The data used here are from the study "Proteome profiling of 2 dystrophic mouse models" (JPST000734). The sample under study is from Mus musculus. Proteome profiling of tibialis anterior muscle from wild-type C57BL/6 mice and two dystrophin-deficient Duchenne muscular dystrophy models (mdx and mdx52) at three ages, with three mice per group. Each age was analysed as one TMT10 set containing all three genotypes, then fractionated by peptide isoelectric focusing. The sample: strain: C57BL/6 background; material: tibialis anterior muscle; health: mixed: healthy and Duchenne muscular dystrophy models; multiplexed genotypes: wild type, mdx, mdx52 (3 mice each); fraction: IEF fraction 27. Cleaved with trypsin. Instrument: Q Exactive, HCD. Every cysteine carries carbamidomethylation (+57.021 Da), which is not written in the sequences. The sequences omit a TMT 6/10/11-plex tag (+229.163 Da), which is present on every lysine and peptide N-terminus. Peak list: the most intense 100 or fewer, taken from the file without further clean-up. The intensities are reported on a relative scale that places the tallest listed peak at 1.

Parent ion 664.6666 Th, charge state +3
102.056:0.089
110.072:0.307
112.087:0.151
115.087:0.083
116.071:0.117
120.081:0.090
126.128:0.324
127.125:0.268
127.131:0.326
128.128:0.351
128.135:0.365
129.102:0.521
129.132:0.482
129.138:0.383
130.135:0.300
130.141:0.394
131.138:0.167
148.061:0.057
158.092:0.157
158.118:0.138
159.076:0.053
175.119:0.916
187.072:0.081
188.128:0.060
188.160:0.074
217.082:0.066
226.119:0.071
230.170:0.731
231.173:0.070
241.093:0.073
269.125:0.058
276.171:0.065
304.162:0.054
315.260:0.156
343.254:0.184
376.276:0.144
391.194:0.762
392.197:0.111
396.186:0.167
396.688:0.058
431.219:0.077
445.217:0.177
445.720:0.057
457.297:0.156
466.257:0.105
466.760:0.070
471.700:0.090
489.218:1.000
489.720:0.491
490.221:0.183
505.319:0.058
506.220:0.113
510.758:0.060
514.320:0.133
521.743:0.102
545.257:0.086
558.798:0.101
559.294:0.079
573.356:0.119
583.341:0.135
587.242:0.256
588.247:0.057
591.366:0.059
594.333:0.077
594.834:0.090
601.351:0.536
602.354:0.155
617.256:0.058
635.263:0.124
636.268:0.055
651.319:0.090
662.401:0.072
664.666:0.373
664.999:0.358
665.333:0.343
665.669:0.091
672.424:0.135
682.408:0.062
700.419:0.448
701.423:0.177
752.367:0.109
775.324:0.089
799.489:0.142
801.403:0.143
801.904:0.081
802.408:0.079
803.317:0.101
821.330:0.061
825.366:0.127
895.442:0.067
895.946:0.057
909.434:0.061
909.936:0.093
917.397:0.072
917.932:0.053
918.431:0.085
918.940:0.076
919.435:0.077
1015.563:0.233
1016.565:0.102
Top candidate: LNGSVVTDGEREDSER (confidence 99%)
Mods: only the fixed ones
Molecular formula: C77[13C]4H135N24[15N]O33
Mass error: +1.1 ppm
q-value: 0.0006
Observed mass: 1990.978 Da
Peak labels: y1 175.12; y2 304.16; y3 391.19; y4 506.22; y5 635.26; y6++ 396.19; y8++ 489.22; y15++ 825.37; b1 343.25; b2 457.30; b3 514.32; b4 601.35; b5 700.42; b6 799.49; b8 1015.56; b13++ 801.40; b15++ 909.43; y1-NH3 158.09; y5-H2O 617.26; b4-H2O 583.34; b5-H2O 682.41; a1 315.26; a4 573.36; a5 672.42; parent+++ 664.67; int(GE-CO) 159.08; int(GE) 187.07; int(TD) 217.08; immonium E 102.06; immonium R-NH3 112.09; whole tag 230.17; reporter 126.13; reporter 127.13; reporter 127.13; reporter 128.13; reporter 128.14; reporter 129.13; reporter 129.14; reporter 130.14; reporter 130.14; reporter 131.14; whole tag 13C 231.17; y3 13C 392.20; y6++ 13C 396.69; y8++ 13C 489.72; y8++ 13C2 490.22; b4 13C 602.35; y5 13C 636.27; parent+++ 13C 665.00; parent+++ 13C2 665.33; parent+++ 13C3 665.67; b5 13C 701.42; b13++ 13C 801.90; b13++ 13C2 802.41; b15++ 13C 909.94; b8 13C 1016.57